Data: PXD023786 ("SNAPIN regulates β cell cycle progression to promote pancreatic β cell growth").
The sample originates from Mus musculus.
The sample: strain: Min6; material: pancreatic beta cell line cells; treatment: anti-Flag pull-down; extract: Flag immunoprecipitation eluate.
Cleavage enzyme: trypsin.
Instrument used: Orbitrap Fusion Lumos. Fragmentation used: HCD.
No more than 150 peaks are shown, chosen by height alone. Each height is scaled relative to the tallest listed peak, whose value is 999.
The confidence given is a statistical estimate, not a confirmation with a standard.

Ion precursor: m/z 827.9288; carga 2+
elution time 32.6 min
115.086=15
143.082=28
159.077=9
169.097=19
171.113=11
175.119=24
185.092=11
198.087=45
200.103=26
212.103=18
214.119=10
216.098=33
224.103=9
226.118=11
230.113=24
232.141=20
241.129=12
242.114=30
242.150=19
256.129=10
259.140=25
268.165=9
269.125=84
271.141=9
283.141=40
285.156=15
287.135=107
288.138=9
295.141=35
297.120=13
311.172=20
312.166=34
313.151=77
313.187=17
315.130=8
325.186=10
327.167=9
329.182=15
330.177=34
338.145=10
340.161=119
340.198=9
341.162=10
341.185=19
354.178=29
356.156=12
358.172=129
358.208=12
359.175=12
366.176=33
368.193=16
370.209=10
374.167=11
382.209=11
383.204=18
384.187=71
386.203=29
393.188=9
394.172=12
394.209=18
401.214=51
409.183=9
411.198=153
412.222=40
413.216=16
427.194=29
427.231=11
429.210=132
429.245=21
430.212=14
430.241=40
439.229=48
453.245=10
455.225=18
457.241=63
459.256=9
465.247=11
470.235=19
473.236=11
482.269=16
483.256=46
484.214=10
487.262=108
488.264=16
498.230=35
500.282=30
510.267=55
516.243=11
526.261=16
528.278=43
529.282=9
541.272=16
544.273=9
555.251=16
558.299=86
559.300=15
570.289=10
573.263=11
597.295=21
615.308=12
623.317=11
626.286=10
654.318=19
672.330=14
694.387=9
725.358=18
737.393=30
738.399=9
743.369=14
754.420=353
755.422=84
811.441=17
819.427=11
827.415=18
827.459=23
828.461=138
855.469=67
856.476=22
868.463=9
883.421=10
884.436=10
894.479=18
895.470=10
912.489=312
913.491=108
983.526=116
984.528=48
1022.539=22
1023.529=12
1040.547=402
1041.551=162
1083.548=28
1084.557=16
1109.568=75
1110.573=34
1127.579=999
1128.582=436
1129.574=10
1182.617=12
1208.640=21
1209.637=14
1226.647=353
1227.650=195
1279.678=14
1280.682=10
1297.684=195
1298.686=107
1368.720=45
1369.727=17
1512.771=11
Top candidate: AAGSAAVSGAGTPVAGPTGR [99%]
Chemical formula: C68H115N23O25; Mass error: -0.2 ppm; Explained intensity: 82%; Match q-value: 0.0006; Source protein: SNARE-associated protein Snapin (Snapin, Q9Z266); Protein's organism: Mus musculus; Precursor neutral mass: 1653.843 Da; Peptide ends: one end was not made by the enzyme
Interpreted peaks:
m/z 175.119: y1
m/z 232.141: y2
m/z 430.241: y4
m/z 487.262: y5
m/z 558.299: y6
m/z 754.420: y8
m/z 855.469: y9
m/z 912.489: y10
m/z 983.526: y11
m/z 1040.547: y12
m/z 1127.579: y13
m/z 1226.647: y14
m/z 1297.684: y15
m/z 1368.720: y16
m/z 1512.771: y18
m/z 143.082: b2
m/z 200.103: b3
m/z 287.135: b4
m/z 358.172: b5
m/z 429.210: b6
m/z 528.278: b7
m/z 615.308: b8
m/z 672.330: b9
m/z 743.369: b10
m/z 413.216: y4-NH3
m/z 470.235: y5-NH3
m/z 541.272: y6-NH3
m/z 737.393: y8-NH3
m/z 894.479: y10-H2O
m/z 895.470: y10-NH3
m/z 1022.539: y12-H2O
m/z 1023.529: y12-NH3
m/z 1109.568: y13-H2O
m/z 1208.640: y14-H2O
m/z 1279.678: y15-H2O
m/z 269.125: b4-H2O
m/z 340.161: b5-H2O
m/z 411.198: b6-H2O
m/z 510.267: b7-H2O
m/z 597.295: b8-H2O
m/z 654.318: b9-H2O
m/z 725.358: b10-H2O
m/z 883.421: b12-H2O
m/z 115.086: a2
m/z 259.140: a4
m/z 330.177: a5
m/z 401.214: a6
m/z 500.282: a7
m/z 159.077: internal-SA
m/z 171.113: internal-AV
m/z 198.087: internal-AGS-H2O
m/z 212.103: internal-SAA-H2O
m/z 216.098: internal-AGS
m/z 226.118: internal-AGP
m/z 230.113: internal-SAA
m/z 242.150: internal-AAV
m/z 256.129: internal-GTP
m/z 268.165: internal-PVA
m/z 313.151: internal-GPTG
m/z 325.186: internal-PVAG
m/z 327.167: internal-AGTP
m/z 329.182: internal-SAAV
m/z 288.138: b4 13C
m/z 341.162: b5-H2O 13C
m/z 359.175: b5 13C
m/z 430.212: b6 13C
m/z 488.264: y5 13C
m/z 529.282: b7 13C
m/z 559.300: y6 13C
m/z 738.399: y8-NH3 13C
m/z 755.422: y8 13C
m/z 856.476: y9 13C
m/z 913.491: y10 13C
m/z 984.528: y11 13C
m/z 1041.551: y12 13C
m/z 1110.573: y13-H2O 13C
m/z 1128.582: y13 13C
m/z 1209.637: y14-H2O 13C
m/z 1227.650: y14 13C
m/z 1280.682: y15-H2O 13C
m/z 1298.686: y15 13C
m/z 1369.727: y16 13C